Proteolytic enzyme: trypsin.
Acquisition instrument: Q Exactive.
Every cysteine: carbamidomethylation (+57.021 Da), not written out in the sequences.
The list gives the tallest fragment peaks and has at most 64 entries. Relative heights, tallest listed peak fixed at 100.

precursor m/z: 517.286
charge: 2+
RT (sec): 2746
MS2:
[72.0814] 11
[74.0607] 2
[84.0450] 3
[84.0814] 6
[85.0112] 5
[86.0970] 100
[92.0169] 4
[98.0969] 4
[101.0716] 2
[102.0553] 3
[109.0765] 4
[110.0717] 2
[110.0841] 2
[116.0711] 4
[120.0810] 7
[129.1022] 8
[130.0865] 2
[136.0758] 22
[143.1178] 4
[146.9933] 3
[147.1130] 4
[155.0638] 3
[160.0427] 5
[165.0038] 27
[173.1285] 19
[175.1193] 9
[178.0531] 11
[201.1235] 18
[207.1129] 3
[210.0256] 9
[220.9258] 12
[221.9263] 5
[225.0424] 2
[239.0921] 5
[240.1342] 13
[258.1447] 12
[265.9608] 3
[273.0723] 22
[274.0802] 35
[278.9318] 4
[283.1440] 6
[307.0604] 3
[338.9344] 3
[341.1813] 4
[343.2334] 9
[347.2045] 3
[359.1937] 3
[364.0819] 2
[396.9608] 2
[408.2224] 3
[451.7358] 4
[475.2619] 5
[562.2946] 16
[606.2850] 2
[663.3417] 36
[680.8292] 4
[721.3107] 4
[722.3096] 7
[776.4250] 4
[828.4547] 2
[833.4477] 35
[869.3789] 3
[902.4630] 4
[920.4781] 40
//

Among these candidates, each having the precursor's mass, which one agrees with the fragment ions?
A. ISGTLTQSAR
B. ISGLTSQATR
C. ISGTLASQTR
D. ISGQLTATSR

Best fit: B
b and y ions that find a matching peak: 8 for A, 10 for B, 8 for C and 6 for D.

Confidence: near certain
Marked peaks:
- 86.0970: imm. L/I
- 920.4781: y9+
- 663.3417: y6+
- 833.4477: y8+
- 173.1285: a2+
- 201.1235: b2+
- 562.2946: y5+
- 240.1342: b3-H2O+
- 258.1447: b3+
- 175.1193: y1+
- 475.2619: y4+
- 776.4250: y7+
- 451.7358: y9-H2O++
- 902.4630: y9-H2O+
- 347.2045: y3+
- 84.0450: imm. Q-NH3
- 408.2224: y8-H2O++
- 359.1937: int(SGLT)
- 74.0607: imm. T
- 101.0716: imm. Q